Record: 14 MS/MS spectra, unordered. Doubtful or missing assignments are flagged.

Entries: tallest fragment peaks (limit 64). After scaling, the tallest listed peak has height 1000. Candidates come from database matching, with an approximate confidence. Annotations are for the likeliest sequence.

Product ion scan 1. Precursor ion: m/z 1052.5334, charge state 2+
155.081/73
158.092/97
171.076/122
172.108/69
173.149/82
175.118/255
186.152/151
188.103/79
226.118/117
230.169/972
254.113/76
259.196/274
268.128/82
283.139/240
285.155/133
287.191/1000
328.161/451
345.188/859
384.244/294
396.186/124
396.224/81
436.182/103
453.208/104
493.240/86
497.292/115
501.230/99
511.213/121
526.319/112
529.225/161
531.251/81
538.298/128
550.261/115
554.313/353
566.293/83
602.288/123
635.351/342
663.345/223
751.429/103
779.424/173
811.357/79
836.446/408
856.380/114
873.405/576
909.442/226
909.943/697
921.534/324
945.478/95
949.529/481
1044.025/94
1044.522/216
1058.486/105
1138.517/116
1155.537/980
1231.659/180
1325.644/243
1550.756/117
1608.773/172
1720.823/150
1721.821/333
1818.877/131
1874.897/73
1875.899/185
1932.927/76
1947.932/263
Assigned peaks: y1 +R at 175.118, y3 +P(ox)G at 345.188, y5 +GE at 531.251, y6 +A at 602.288, y9 +P(ox)GT at 873.405, y10(2+) +Q at 501.230, y11 +G at 1058.486, y12 +P at 1155.537, y14 +GL at 1325.644, y16 +PQ at 1550.756, y18 +P(ox)G at 1720.823, y19(2+) +P at 909.442, b1 +(tmt)-G at 287.191, b2 +P at 384.244, b3 +P(ox) at 497.292, b4 +G at 554.313, b6 +PQ at 779.424, b7 +G at 836.446, b8 +L at 949.529, b11 +PGQ at 1231.659, y1-NH3 at 158.092, y3-NH3 at 328.161, y9-NH3 at 856.380, y12-NH3 at 1138.517, a1 at 259.196, a4 at 526.319, a6 at 751.429, a8 at 921.534, p-NH3(2+) at 1044.025, int. GP at 155.081, int. P(ox)G at 171.076, int. PQ at 226.118, int. PP(ox)G at 268.128, int. GPQ at 283.139, int. P(ox)GPQ at 396.186, int. PQGL at 396.224, int. P(ox)GPQG at 453.208, int. PP(ox)GPQ at 493.240, int. P(ox)GTAGE at 529.225, int. PP(ox)GPQG at 550.261, int. P(ox)GPQGL at 566.293, intact tag at 230.169, p-NH3(2+) isotope at 1044.522
Peptide: (tmt)-GPP(ox)GPQGLPGQP(ox)GTAGEP(ox)GR
Estimated probability: 75%

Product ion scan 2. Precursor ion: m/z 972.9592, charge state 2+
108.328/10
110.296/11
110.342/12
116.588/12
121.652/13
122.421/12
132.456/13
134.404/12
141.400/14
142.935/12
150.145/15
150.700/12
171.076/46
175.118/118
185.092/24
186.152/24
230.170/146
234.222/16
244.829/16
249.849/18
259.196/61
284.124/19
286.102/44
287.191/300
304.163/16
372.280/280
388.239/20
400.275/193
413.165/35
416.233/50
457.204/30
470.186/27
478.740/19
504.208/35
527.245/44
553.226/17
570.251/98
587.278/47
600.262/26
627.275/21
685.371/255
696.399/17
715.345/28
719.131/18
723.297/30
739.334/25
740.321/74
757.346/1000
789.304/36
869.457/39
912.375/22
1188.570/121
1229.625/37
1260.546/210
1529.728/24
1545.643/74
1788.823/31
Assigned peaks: y1 +R at 175.118, y2 +E at 304.163, y5 +P(ox)P(ox)G at 587.278, y7 +P(ox)G at 757.346, y12 at 1260.546, y15 +P(ox)GD at 1545.643, b1 +(tmt)-G at 287.191, b2 +I at 400.275, b5 +P(ox)GD at 685.371, b7 +P(ox)A at 869.457, b10 +FGD at 1188.570, y4-NH3 at 457.204, y5-NH3 at 570.251, y6-NH3 at 627.275, y7-H2O at 739.334, y7-NH3 at 740.321, y9-NH3 at 912.375, a1 at 259.196, a2 at 372.280, int. P(ox)G at 171.076, int. P(ox)A at 185.092, int. P(ox)GP(ox) at 284.124, int. P(ox)GD at 286.102, int. P(ox)P(ox)GE at 413.165, int. P(ox)GDP(ox)A at 470.186, int. P(ox)AFGD at 504.208, intact tag at 230.170
Peptide: (tmt)-GIP(ox)GDP(ox)AFGDP(ox)GP(ox)P(ox)GER
Estimated probability: 70%

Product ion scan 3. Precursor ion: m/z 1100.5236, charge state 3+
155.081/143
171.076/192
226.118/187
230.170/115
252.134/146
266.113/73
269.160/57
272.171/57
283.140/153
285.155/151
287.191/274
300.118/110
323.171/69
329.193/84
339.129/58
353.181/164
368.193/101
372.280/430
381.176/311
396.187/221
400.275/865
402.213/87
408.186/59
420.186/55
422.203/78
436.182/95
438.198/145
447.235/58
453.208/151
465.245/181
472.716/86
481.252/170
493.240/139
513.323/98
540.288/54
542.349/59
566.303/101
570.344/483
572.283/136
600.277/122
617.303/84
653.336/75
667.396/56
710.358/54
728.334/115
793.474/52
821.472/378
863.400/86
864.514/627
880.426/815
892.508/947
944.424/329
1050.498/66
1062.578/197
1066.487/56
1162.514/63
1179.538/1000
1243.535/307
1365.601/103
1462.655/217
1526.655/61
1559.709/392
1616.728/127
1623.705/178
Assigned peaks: y2 +PR at 272.171, y3 +G at 329.193, y10 at 944.424, y10(2+) at 472.716, y13 +P(ox)GE at 1243.535, y16 +PGE at 1526.655, y17 +P at 1623.705, y29(2+) at 1365.601, b1 +(tmt)-G at 287.191, b2 +L at 400.275, b3 +P(ox) at 513.323, b4 +G at 570.344, b5 +P at 667.396, b7 +PG at 821.472, b8 +A at 892.508, b10 +P(ox)G at 1062.578, y6-CH4SO at 566.303, y7-CH4SO at 653.336, y8-CH4SO at 710.358, y10-CH4SO at 880.426, y12-CH4SO at 1066.487, y13-CH4SO at 1179.538, y16-CH4SO at 1462.655, y17-CH4SO at 1559.709, y18-CH4SO at 1616.728, a2 at 372.280, a4 at 542.349, a7 at 793.474, a8 at 864.514, int. PGA at 226.118, int. GPP at 252.134, int. GPQ at 283.140, int. GEP(ox) at 300.118, int. PPGA at 323.171, int. PPGE at 381.176, int. P(ox)GPQ at 396.187, int. P(ox)GPPG at 422.203, int. P(ox)GPQG at 453.208, int. P(ox)GPPGA at 493.240, int. P(ox)GPQGF at 600.277, intact tag at 230.170
Peptide: (tmt)-GLP(ox)GPPGAP(ox)GPQGFQGPPGEP(ox)GEP(ox)GGSGPM(ox)GPR
Estimated probability: 25%
Competing matches: (tmt)-GLP(ox)GPPGAP(ox)GPQGFQGPPGEP(ox)GEP(ox)GGSGP(ox)MGPR (prob. 10%)

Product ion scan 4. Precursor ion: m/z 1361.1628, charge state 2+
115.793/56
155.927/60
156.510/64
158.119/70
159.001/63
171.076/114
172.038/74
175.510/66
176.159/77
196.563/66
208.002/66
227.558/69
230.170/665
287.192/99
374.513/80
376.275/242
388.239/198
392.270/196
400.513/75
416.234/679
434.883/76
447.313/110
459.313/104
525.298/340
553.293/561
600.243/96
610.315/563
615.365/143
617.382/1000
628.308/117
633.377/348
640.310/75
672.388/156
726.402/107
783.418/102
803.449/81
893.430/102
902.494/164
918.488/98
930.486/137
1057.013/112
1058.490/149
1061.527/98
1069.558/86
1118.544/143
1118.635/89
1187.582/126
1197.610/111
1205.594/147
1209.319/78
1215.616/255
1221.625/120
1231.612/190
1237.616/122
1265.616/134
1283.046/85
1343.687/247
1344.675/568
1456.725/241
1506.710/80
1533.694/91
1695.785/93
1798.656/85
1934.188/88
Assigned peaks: y1 +K(tmt) at 376.275, y2 +A at 447.313, y4 +P(ox)G at 617.382, y6 +GE at 803.449, y10 at 1215.616, y12 +GA at 1343.687, y13 +P(ox) at 1456.725, b1 +(tmt)-G at 287.192, b2 +E at 416.234, b3 +H at 553.293, b4 +G at 610.315, b7 +P(ox)P(ox)G at 893.430, b9 +PA at 1061.527, b10 +G at 1118.544, b11 +F at 1265.616, b14 +P(ox)GA at 1506.710, y10-H2O at 1197.610, a2 at 388.239, a3 at 525.298, a11 at 1237.616, int. GP(ox) at 171.076, intact tag at 230.170
Peptide: (tmt)-GEHGP(ox)P(ox)GPAGFP(ox)GAP(ox)GQNGEP(ox)GAK(tmt)
Estimated probability: 70%

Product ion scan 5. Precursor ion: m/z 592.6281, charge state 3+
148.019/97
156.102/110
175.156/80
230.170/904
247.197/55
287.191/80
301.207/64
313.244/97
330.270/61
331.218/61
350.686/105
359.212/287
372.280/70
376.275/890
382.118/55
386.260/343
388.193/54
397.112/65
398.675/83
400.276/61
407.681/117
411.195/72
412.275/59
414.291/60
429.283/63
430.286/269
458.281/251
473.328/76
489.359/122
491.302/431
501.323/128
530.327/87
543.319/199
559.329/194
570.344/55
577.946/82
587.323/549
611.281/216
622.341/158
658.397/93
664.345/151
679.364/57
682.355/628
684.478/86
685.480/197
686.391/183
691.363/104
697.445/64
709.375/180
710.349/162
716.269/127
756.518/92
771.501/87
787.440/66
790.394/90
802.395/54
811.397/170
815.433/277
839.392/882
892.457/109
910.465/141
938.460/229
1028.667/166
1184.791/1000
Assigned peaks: y1 +K(tmt) at 376.275, y2 +D at 491.302, y3 +M at 622.341, y4 +S at 709.375, b1 +(tmt)-E at 359.212, b2 +V at 458.281, b3 +E(al) at 611.281, b4 +V at 710.349, b5 +E at 839.392, b6 +V at 938.460, y4-H2O at 691.363, y5-NH3(2+) at 411.195, a1 at 331.218, a2 at 430.286, a4 at 682.355, a5 at 811.397, a6 at 910.465, int. E(al)VE at 382.118, intact tag at 230.170
Peptide: (tmt)-EVEVEVESMDK(tmt) plus an aluminium ion in place of three protons (+23.958 Da), site not determined
Estimated probability: 90%

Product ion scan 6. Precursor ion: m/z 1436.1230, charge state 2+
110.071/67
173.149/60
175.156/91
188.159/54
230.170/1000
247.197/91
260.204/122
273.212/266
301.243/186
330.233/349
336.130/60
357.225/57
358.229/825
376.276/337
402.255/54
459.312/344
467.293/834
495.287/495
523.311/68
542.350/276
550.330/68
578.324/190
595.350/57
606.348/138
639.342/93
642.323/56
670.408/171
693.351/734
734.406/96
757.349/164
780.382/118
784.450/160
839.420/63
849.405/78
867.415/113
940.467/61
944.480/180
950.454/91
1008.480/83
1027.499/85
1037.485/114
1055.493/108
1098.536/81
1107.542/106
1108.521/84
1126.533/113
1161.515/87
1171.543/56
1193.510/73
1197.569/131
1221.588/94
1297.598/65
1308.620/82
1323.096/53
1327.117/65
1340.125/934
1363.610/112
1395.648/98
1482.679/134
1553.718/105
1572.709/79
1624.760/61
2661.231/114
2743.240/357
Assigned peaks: y1 +K(tmt) at 376.276, b1 +(tmt)-Q at 358.229, b2 +H at 495.287, b3 +M(ox) at 642.323, b4 +D at 757.349, b3-CH4SO at 578.324, b4-CH4SO at 693.351, b5-CH4SO at 780.382, b6-CH4SO at 867.415, b8-CH4SO at 1055.493, b9-CH4SO at 1126.533, b10-CH4SO at 1197.569, b14-CH4SO at 1572.709, a1 at 330.233, a2 at 467.293, imm. H at 110.071, intact tag at 230.170
Peptide: (tmt)-QHM(ox)DSSTSAASSSNYC(cam)NQM(diox)MK(tmt)
Estimated probability: 20%
Competing matches: (tmt)-QHM(ox)DSSTSAASSSNYC(cam)NQMM(diox)K(tmt) (prob. 20%)

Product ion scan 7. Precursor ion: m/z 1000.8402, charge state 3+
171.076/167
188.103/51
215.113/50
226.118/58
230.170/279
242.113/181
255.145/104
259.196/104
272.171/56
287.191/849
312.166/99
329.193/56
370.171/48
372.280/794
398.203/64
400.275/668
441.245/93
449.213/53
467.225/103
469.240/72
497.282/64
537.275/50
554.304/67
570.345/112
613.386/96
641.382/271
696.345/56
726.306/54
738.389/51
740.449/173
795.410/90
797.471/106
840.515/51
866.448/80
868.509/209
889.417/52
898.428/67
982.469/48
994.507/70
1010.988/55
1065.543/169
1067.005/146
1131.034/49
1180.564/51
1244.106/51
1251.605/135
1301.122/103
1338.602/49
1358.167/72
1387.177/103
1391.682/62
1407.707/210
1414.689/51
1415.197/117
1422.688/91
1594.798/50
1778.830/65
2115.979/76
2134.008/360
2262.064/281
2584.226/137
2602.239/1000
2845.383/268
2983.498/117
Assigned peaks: y2 +PR at 272.171, y3 +G at 329.193, y5 +PA at 497.282, y6 +G at 554.304, y8 +PS at 738.389, y9 +G at 795.410, y10 +A at 866.448, y12 +GA at 994.507, y13 +A at 1065.543, y15 +GE at 1251.605, y16 +R at 1407.707, y25(2+) at 1067.005, y27(2+) +GA at 1131.034, y28(2+) +V at 1180.564, b1 +(tmt)-G at 287.191, b2 +I at 400.275, b4 +P(ox)G at 570.345, b5 +A at 641.382, b6 +V at 740.449, b7 +G at 797.471, b8 +A at 868.509, y2-NH3 at 255.145, y3-NH3 at 312.166, y6-NH3 at 537.275, y21-NH3(2+) at 889.417, y25-NH3 at 2115.979, b28-NH3(2+) at 1244.106, a1 at 259.196, a2 at 372.280, a5 at 613.386, a8 at 840.515, int. P(ox)G at 171.076, int. GPA at 226.118, int. P(ox)GA at 242.113, int. P(ox)GAVG at 398.203, int. P(ox)GPAGA at 467.225, int. P(ox)GAVGA at 469.240, intact tag at 230.170
Peptide: (tmt)-GIP(ox)GAVGAP(ox)GPAGASGDRGEAGAAGPSGPAGPR
Estimated probability: 70%
Competing matches: (tmt)-GIP(ox)GAVGAPGP(ox)AGASGDRGEAGAAGPSGPAGPR (prob. 5%)

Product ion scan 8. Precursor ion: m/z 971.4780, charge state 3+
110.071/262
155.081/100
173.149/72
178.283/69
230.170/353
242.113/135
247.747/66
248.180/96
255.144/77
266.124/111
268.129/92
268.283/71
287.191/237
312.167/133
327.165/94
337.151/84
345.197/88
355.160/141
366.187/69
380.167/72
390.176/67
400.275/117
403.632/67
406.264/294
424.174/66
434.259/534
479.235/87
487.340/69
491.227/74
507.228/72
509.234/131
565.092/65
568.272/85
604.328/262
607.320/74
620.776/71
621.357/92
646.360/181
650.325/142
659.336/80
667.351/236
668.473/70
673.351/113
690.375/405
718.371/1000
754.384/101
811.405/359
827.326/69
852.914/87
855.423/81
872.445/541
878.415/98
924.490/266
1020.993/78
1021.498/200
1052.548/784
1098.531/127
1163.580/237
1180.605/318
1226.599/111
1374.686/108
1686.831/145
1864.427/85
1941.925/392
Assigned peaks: y7 at 667.351, y8 +S at 754.384, y9 +G at 811.405, y10 +I at 924.490, y12 +GA at 1052.548, y13 +Q at 1180.605, y14(2+) +H at 659.336, y15 +G at 1374.686, y19 at 1686.831, y23(2+) at 1020.993, b1 +(tmt)-G at 287.191, b2 +F at 434.259, b4 +P(ox)G at 604.328, b5 +N at 718.371, b7 +PG at 872.445, b11 at 1226.599, y2-NH3 at 255.144, y3-NH3 at 312.167, y7-NH3 at 650.325, y13-NH3 at 1163.580, b7-NH3 at 855.423, a2 at 406.264, a5 at 690.375, int. PG at 155.081, int. P(ox)GA at 242.113, int. HQ at 266.124, int. GPP(ox) at 268.129, int. PP(ox)GS at 355.160, int. GHQG at 380.167, int. P(ox)GAAGH at 507.228, int. PGPP(ox)GS at 509.234, imm. H at 110.071, intact tag at 230.170
Peptide: (tmt)-GFP(ox)GNPGPP(ox)GSP(ox)GAAGHQGAIGSP(ox)GPAGPR
Estimated probability: 35%

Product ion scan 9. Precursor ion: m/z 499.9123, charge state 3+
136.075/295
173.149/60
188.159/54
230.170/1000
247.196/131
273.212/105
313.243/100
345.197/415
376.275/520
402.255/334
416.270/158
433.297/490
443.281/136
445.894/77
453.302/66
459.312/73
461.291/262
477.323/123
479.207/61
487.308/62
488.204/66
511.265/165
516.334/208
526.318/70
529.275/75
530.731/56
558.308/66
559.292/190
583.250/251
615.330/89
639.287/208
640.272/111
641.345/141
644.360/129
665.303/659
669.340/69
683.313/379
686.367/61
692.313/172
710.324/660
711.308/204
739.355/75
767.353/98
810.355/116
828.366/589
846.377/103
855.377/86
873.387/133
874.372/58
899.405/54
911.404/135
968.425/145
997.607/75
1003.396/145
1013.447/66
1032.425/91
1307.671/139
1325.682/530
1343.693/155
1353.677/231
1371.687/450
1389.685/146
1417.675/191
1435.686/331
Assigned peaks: y1 +K(tmt) at 376.275, y2 +T at 477.323, b1 +(tmt)-D at 345.197, b3 +VD(al) at 583.250, b4 +G at 640.272, b5 +A at 711.308, b6 +Y at 874.372, y2-H2O at 459.312, b7-H2O at 1003.396, a2 at 416.270, a5 at 683.313, a6 at 846.377, imm. Y at 136.075, intact tag at 230.170
Peptide: (tmt)-DVDGAYM(ox)TK(tmt) and an aluminium ion in place of three protons (+23.958 Da), position not fixed by the fragments
Estimated probability: 90%

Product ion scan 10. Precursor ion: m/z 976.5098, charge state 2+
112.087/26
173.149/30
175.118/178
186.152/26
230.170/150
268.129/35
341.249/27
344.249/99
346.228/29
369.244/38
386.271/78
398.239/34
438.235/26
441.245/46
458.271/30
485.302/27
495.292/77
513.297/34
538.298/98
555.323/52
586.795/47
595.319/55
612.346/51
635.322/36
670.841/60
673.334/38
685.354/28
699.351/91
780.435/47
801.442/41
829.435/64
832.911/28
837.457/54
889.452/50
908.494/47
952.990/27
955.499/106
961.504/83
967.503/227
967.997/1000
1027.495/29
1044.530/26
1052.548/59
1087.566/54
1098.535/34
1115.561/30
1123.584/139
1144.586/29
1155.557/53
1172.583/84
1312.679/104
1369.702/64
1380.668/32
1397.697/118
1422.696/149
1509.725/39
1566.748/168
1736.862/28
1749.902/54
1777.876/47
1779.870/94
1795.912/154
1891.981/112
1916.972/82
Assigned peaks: y1 +R at 175.118, y4 +P(ox)GL at 458.271, y5 +P at 555.323, y6 +G at 612.346, y8 +PA at 780.435, y9 +G at 837.457, y10 +A at 908.494, y12 +GS at 1052.548, y13 +A at 1123.584, y16 +P(ox)GE at 1422.696, y17 +S at 1509.725, y18 +G at 1566.748, b1 +(tmt)-R at 386.271, b6 at 829.435, b9 +AGS at 1044.530, b10 +A at 1115.561, b11 +G at 1172.583, b11(2+) at 586.795, b12(2+) +P at 635.322, b13(2+) +A at 670.841, b14 +G at 1397.697, b14(2+) at 699.351, b17(2+) +PP(ox)G at 832.911, b18(2+) +L at 889.452, y4-NH3 at 441.245, y5-NH3 at 538.298, y6-NH3 at 595.319, b3-NH3 at 513.297, b9-NH3 at 1027.495, b10-NH3 at 1098.535, b11-NH3 at 1155.557, b14-NH3 at 1380.668, a6 at 801.442, a10 at 1087.566, a11 at 1144.586, a14 at 1369.702, p-H2O(2+) at 967.503, p-NH3(2+) at 967.997, int. GPP(ox) at 268.129, imm. R-NH3 at 112.087, intact tag at 230.170
Peptide: (tmt)-RGSP(ox)GEAGSAGPAGPP(ox)GLR
Estimated probability: 70%

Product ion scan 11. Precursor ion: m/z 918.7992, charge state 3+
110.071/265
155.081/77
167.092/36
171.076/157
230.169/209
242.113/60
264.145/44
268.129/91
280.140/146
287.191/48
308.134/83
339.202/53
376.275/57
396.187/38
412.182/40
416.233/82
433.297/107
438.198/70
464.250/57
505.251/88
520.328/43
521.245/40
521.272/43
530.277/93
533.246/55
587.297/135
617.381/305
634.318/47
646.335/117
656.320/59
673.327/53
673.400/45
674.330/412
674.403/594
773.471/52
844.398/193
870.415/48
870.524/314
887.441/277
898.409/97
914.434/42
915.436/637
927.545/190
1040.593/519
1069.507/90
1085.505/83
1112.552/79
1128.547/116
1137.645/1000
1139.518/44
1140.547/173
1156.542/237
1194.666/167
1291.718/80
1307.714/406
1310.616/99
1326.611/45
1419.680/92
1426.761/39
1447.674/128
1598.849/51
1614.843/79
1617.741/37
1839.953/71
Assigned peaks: y1 +K(tmt) at 376.275, y2 +G at 433.297, y3 +S at 520.328, y4 +P at 617.381, y5 +G at 674.403, y6 +V at 773.471, y7 +P at 870.524, y8 +G at 927.545, y9 +P(ox) at 1040.593, y10 +P at 1137.645, y11 +G at 1194.666, y12 +P(ox) at 1307.714, y15 +PGH at 1598.849, y18 +P(ox)GA at 1839.953, b1 +(tmt)-G at 287.191, b2 +E at 416.233, b3 +N at 530.277, b4 +G at 587.297, b5 +S at 674.330, b7 +P(ox)G at 844.398, b8 +A at 915.436, b10 +P(ox)G at 1085.505, b11 +A at 1156.542, b13 +PG at 1310.616, b14 +H at 1447.674, b16 +P(ox)G at 1617.741, b18(2+) +PP(ox) at 914.434, b22(2+) at 1069.507, y13-H2O at 1426.761, b5-H2O at 656.320, b8-NH3 at 898.409, b11-NH3 at 1139.518, a5 at 646.335, a8 at 887.441, a11 at 1128.547, a14 at 1419.680, int. PG at 155.081, int. P(ox)G at 171.076, int. P(ox)GA at 242.113, int. P(ox)GP at 268.129, int. GHP(ox) at 308.134, int. P(ox)GAPG at 396.187, int. P(ox)GAP(ox)G at 412.182, int. P(ox)GPP(ox)G at 438.198, int. PP(ox)GPV at 464.250, int. PP(ox)GPVG at 521.272, int. P(ox)GAPGH at 533.246, imm. H at 110.071, intact tag at 230.169
Peptide: (tmt)-GENGSP(ox)GAP(ox)GAPGHP(ox)GPP(ox)GPVGPSGK(tmt)
Estimated probability: 70%

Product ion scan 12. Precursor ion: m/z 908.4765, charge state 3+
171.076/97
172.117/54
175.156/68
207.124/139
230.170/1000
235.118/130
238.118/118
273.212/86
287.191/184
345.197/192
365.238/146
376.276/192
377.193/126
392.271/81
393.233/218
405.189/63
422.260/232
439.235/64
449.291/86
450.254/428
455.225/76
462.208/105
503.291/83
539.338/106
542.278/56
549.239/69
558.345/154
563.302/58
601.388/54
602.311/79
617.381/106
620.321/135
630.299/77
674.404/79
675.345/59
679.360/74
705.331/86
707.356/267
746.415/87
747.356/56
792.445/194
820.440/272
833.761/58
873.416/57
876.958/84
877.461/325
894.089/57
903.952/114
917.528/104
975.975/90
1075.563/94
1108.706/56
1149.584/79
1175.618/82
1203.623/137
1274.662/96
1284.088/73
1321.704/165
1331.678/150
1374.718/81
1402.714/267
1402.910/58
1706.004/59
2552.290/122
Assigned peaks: y1 +K(tmt) at 376.276, y4 +P(ox)AG at 617.381, y5 +G at 674.404, y8 +GSV at 917.528, y12 at 1321.704, b1 +(tmt)-G at 287.191, b2 +Y at 450.254, b3 +P(ox) at 563.302, b4 +G at 620.321, b5 +S at 707.356, b6 +I at 820.440, b7 +G at 877.461, b9 +PT at 1075.563, b11 +GA at 1203.623, b12 +A at 1274.662, b13 +G at 1331.678, b14 +A at 1402.714, b18(2+) at 903.952, b20(2+) +GS at 975.975, b4-H2O at 602.311, a2 at 422.260, a5 at 679.360, a6 at 792.445, a11 at 1175.618, a14 at 1374.718, int. P(ox)G at 171.076, int. PH-CO at 207.124, int. PH at 235.118, int. P(ox)GPH at 405.189, int. PTGAAG at 455.225, int. P(ox)GPHG at 462.208, int. P(ox)GPHGS at 549.239, intact tag at 230.170
Peptide: (tmt)-GYP(ox)GSIGPTGAAGAP(ox)GPHGSVGP(ox)AGK(tmt)
Estimated probability: 70%
Competing matches: (tmt)-GYP(ox)GSIGPTGAAGAPGP(ox)HGSVGP(ox)AGK(tmt) (prob. 5%)

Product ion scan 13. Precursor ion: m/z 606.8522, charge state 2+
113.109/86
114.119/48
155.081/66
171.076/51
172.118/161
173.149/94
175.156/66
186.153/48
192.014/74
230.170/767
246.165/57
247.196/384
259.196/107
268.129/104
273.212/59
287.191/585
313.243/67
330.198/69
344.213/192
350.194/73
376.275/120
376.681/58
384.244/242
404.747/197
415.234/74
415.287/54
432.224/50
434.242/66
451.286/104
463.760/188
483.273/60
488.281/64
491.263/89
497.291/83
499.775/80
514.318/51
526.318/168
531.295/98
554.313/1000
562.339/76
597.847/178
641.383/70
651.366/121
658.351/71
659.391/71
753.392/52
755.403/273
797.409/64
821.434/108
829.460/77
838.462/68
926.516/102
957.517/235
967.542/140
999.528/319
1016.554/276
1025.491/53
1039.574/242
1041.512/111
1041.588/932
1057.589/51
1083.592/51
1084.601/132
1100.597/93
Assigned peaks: y1 +K(tmt) at 376.275, y4 +P(ox)P(ox)G at 659.391, y4(2+) at 330.198, y6 +P(ox)G at 829.460, y6(2+) at 415.234, y7 +P at 926.516, y7(2+) at 463.760, b1 +(tmt)-G at 287.191, b2 +P at 384.244, b3 +P(ox) at 497.291, b4 +G at 554.313, y2-H2O at 415.287, y4-H2O at 641.383, y5-NH3(2+) at 350.194, a1 at 259.196, a4 at 526.318, p-H2O(2+) at 597.847, int. PP(ox)G at 268.129, intact tag at 230.170
Peptide: (tmt)-GPP(ox)GP(ox)P(ox)GK(tmt)
Estimated probability: 50%

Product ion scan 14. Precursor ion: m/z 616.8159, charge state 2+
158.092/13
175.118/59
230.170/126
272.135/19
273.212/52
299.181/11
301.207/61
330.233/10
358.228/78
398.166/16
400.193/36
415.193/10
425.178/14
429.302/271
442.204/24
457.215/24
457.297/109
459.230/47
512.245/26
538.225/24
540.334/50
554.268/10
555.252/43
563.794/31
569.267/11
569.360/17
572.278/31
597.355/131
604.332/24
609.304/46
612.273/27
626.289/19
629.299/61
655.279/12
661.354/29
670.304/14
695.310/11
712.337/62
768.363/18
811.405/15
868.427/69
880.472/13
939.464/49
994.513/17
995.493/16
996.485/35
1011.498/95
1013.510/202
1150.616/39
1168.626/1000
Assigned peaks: y1 +R at 175.118, y4 +P(ox)GN at 459.230, y5 +P(ox) at 572.278, y6 +G at 629.299, b1 +(tmt)-A at 301.207, b2 +G at 358.228, b3 +V at 457.297, b4 +M(ox) at 604.332, b5 +G at 661.354, y1-NH3 at 158.092, y2-NH3 at 272.135, y4-NH3 at 442.204, y5-NH3 at 555.252, y6-NH3 at 612.273, y7-CH4SO at 712.337, y8-CH4SO at 811.405, y9-CH4SO at 868.427, b4-CH4SO at 540.334, b5-CH4SO at 597.355, b8-CH4SO at 880.472, b9-CH4SO at 994.513, a1 at 273.212, a2 at 330.233, a3 at 429.302, int. P(ox)P(ox)GN at 398.166, intact tag at 230.170
Peptide: (tmt)-AGVM(ox)GP(ox)P(ox)GNR
Estimated probability: 75%

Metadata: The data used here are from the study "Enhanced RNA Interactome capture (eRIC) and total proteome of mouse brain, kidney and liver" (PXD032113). The biological material was derived from Mus musculus. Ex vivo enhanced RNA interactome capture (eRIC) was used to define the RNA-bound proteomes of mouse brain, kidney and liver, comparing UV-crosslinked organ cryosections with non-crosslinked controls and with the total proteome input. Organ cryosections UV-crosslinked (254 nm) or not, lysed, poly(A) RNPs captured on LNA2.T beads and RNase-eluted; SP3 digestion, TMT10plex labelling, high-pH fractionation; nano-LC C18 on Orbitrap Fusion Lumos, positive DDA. The proteins had been digested by trypsin. Mass spectrometer: Orbitrap Fusion Lumos.